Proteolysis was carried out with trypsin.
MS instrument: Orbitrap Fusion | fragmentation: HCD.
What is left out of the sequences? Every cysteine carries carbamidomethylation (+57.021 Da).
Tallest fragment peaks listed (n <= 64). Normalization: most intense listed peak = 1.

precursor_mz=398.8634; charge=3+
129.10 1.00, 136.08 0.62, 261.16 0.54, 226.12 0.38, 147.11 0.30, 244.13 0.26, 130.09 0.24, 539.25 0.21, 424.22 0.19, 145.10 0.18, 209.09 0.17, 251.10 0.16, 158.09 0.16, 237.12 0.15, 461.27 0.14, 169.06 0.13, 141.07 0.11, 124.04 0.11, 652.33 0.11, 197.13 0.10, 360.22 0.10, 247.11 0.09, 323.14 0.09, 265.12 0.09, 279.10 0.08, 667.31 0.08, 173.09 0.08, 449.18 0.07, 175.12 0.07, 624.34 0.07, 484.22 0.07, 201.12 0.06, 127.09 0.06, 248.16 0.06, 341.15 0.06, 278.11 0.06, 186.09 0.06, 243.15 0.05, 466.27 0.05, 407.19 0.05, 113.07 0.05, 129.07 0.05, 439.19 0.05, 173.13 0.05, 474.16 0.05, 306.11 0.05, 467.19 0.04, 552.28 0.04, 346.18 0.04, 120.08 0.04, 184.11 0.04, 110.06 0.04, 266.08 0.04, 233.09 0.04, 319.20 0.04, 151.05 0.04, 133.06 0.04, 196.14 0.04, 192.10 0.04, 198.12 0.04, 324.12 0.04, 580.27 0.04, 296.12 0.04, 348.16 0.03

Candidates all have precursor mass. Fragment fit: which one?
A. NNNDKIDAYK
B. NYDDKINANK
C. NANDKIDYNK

C.

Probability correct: 0.99
Ion assignments: 129.10 is y1-H2O, 130.09 is y1-NH3, 136.08 is imm(Y), 147.11 is y1, 158.09 is a2, 169.06 is b2-NH3, 186.09 is b2, 243.15 is y2-H2O, 244.13 is y2-NH3, 261.16 is y2, 407.19 is y3-NH3, 424.22 is y3, 539.25 is y4, 652.33 is y5